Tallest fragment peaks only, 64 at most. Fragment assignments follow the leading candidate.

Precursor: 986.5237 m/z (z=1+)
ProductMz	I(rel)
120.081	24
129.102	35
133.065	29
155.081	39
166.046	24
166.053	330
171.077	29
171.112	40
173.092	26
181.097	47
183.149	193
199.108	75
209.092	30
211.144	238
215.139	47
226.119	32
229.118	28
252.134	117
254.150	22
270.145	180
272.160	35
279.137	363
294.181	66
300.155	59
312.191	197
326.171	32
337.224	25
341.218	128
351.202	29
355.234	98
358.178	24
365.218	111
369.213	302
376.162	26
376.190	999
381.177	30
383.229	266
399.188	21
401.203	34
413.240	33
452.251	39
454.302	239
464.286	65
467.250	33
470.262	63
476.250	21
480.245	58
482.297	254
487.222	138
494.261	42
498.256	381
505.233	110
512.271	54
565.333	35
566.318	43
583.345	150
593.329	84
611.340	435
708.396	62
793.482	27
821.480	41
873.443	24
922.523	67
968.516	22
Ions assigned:
y3	376.19
b6	611.34
internal PTAVE	498.26
y2	279.14
y1	166.05
internal PTAV	369.21
b4	383.23
b5	482.30
a5	454.30
b2	211.14
b3	312.19
a2	183.15
internal PTA	270.15
a6	583.35
y4-H2O	487.22
internal PTA-H2O	252.13
b4-H2O	365.22
y4	505.23
a4	355.23
b6-H2O	593.33
internal PT	199.11
precursor-CH4SO	922.52
b5-H2O	464.29
b7	708.40
internal AVE	300.16
y2-CH4SO	215.14
internal PT-H2O	181.10
b8	821.48
internal AV	171.11
internal TA-H2O	155.08
internal TAV	272.16
internal TAVE	401.20
internal VEP	326.17
internal VE	229.12
a8	793.48
internal TA	173.09
y8	873.44
y3-H2O	358.18
precursor-H2O	968.52
internal TAV-H2O	254.15
Ranked matches:
#1 LPTAVEPLM(+15.99) - confident, 99%
Modifications: oxidation on M9; Chemical formula: C44H75N9O14S; Calculated mass: 985.5154 Da; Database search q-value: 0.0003; Protein match: PHD finger protein 3 (PHF3, Q92576); Taxon: Homo sapiens

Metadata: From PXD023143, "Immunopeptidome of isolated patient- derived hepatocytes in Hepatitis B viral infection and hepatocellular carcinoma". Organism(s): Homo sapiens. Sample conditions: extract: HLA-I bound peptides (immunoprecipitation). Protease digestion: not performed. MS instrument: Orbitrap Fusion Lumos | fragmentation: HCD.